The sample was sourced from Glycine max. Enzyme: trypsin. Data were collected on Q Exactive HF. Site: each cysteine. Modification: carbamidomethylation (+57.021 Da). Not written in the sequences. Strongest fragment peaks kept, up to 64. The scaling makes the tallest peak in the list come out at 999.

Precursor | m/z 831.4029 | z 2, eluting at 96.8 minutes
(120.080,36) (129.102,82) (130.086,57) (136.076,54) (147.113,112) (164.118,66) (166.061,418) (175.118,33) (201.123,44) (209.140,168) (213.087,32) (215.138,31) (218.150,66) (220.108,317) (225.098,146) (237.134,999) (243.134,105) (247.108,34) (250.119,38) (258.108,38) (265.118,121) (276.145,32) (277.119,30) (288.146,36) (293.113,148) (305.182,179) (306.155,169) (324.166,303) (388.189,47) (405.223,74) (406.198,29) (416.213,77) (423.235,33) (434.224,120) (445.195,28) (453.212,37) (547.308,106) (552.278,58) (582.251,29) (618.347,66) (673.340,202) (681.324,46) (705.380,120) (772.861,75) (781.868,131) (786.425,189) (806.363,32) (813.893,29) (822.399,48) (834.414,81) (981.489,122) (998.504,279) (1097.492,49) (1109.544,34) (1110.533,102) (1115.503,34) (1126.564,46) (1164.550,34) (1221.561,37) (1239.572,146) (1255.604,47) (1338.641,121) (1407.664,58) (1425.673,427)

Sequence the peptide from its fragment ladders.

Charge 2+ and m/z 831.4029 put the neutral mass of the precursor at 1660.791 Da.

The y series is read from the C-terminus and starts from water plus a proton (19.018):
y1 147.113: +128.095 = K
y2 218.150: +71.037 = A
y3 305.182: +87.032 = S
y4 434.224: +129.042 = E
y5 547.308: +113.084 = L/I
y6 618.347: +71.039 = A
y7 705.380: +87.033 = S
y8 834.414: +129.034 = E
y9 981.489: +147.075 = F
y10 1110.533: +129.044 = E
y11 1239.572: +129.039 = E
y12 1338.641: +99.069 = V
y13 1425.673: +87.032 = S
MH+ minus the last y ion: 236.13 = a gap (could be H + V, in either order)

For the b series, read from the N-terminus and start from a proton (1.007):
b2 237.134: +236.127 = a gap (could be H + V, in either order)
b3 324.166: +87.032 = S
b4 423.235: +99.069 = V
b5 552.278: +129.043 = E
b6 681.324: +129.046 = E
b? 1115.503: +434.179 = an unread stretch

Together the steps give [236.127 Da]SVEEFESALESAK, with each open stretch written as its mass. Each L may be isoleucine.

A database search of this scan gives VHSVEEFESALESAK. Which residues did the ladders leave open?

236.127: VH, 236.127 by calculation
The peptide's calculated mass is 1660.794 Da.

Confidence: 0.99
Peak annotations: {"147.113": "y1", "218.150": "y2", "305.182": "y3", "434.224": "y4", "547.308": "y5", "618.347": "y6", "705.380": "y7", "834.414": "y8", "981.489": "y9", "1110.533": "y10", "1239.572": "y11", "1338.641": "y12", "1425.673": "y13", "781.868": "y14(2+)", "237.134": "b2", "324.166": "b3", "423.235": "b4", "552.278": "b5", "681.324": "b6", "1115.503": "b10", "129.102": "y1-18", "130.086": "y1-17", "201.123": "y2-17", "416.213": "y4-18", "1221.561": "y11-18", "1407.664": "y13-18", "772.861": "y14-18(2+)", "306.155": "b3-18", "405.223": "b4-18", "1097.492": "b10-18", "209.140": "a2", "822.399": "p-18(2+)", "215.138": "int. LE-28", "225.098": "int. HS", "243.134": "int. LE", "277.119": "int. EF", "445.195": "int. SVEE", "453.212": "int. HSVE", "120.080": "F immonium"}
Probable second peptide in the scan: EYLEQPDIPNTWR/2 at m/z 830.90, with y1 175.118, b2 293.113, b3 406.198, y5 673.340, y6 786.425, y8 998.504, y9 1126.564, y10 1255.604